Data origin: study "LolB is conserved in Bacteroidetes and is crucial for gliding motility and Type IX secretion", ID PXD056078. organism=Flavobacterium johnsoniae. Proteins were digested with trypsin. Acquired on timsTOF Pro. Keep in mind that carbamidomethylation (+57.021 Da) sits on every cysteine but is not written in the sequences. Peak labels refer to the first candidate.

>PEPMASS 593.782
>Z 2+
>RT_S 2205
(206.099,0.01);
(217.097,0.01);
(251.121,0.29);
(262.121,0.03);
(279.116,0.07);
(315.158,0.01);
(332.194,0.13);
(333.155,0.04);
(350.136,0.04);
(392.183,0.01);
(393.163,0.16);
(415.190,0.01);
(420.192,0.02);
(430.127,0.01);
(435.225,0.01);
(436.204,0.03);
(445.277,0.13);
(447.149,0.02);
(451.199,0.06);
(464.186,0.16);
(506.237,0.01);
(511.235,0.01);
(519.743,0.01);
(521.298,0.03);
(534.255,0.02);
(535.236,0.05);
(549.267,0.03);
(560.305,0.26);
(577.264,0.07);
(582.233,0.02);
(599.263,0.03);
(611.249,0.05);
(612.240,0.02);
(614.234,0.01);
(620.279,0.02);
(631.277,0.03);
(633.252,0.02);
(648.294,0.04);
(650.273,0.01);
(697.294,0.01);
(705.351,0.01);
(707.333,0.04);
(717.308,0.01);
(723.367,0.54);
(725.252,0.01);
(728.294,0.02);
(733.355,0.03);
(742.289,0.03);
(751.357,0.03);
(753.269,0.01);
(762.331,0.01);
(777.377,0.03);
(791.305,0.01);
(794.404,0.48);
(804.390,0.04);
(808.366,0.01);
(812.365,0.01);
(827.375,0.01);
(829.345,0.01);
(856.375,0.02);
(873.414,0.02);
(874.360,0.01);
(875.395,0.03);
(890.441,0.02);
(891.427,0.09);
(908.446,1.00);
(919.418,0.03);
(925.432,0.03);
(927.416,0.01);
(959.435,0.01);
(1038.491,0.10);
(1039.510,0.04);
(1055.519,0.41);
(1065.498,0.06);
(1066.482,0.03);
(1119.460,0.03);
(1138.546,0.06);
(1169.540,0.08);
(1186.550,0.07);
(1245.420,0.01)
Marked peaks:
332.194: y3
445.277: y4
560.305: y5
723.367: y6
794.404: y7
908.446: y8
1055.519: y9
279.116: b2
393.163: b3
742.289: b6
705.351: y6-H2O
777.377: y7-NH3
890.441: y8-H2O
891.427: y8-NH3
1038.491: y9-NH3
519.743: y9-NH3++
725.252: b6-NH3
251.121: a2
1186.550: parent
262.121: int(FN)
333.155: int(FNA)
350.136: int(AYD)
392.183: int(YDI)
Candidate sequences:
#1 MFNAYDIANK	99%
Modified residues: none
Molecular formula: C53H79N13O16S
Bonds covered: 7 of 9
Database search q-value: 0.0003
Organism: Flavobacterium johnsoniae
Measured neutral mass: 1185.549 Da
Termini: one end was not made by the enzyme
Order not shown by the fragments: A8-K10